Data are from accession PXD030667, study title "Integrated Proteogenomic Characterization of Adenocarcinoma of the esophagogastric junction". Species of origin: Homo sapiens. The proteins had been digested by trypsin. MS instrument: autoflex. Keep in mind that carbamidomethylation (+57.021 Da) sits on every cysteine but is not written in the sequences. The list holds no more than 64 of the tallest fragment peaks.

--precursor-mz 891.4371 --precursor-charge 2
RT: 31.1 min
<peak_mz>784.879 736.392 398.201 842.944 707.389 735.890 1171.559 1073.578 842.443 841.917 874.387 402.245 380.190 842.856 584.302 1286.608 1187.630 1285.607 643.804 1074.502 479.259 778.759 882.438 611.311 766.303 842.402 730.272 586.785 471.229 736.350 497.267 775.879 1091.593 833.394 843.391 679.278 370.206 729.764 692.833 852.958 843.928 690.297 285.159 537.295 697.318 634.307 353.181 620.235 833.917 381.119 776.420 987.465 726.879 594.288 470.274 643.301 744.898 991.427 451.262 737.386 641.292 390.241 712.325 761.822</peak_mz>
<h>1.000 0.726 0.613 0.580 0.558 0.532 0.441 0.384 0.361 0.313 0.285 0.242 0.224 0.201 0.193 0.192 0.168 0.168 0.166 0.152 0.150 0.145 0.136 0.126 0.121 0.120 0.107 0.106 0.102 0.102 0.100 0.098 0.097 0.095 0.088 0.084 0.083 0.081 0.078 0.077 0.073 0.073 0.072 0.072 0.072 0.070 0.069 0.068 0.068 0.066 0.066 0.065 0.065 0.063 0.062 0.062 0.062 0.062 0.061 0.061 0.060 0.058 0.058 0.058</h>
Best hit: VNPSVNPSIS(+79.97)PAHGVAR (99%)
Molecular formula: C73H121N24O26P
Calculated mass: 1780.8621 Da
Mass error: -1.4 ppm
Bonds covered: 10 of 16
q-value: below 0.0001
Taxon: Homo sapiens
Observed mass: 1780.860 Da
Explained peaks:
370.206 → a4
380.190 → b4-H2O
398.201 → b4
402.245 → y4
479.259 → b5-H2O
497.267 → b5
537.295 → y11-H3PO4(2+)
594.288 → b6-NH3
611.311 → b6
643.301 → y12(2+)
692.833 → y13(2+)
707.389 → y7
735.890 → y15-H3PO4(2+)
736.350 → y14(2+)
736.392 → y15-H3PO4(2+) iso1
775.879 → y15-H2O(2+)
776.420 → y8-H3PO4
784.879 → y15(2+)
833.394 → y16-NH3(2+)
842.443 → precursor-H3PO4(2+)
842.944 → precursor-H3PO4(2+) iso1
874.387 → y8
882.438 → precursor-H2O(2+)
987.465 → y9
1073.578 → y11-H3PO4
1074.502 → y10
1171.559 → y11
1187.630 → y12-H3PO4
1285.607 → y12
1286.608 → y12 iso1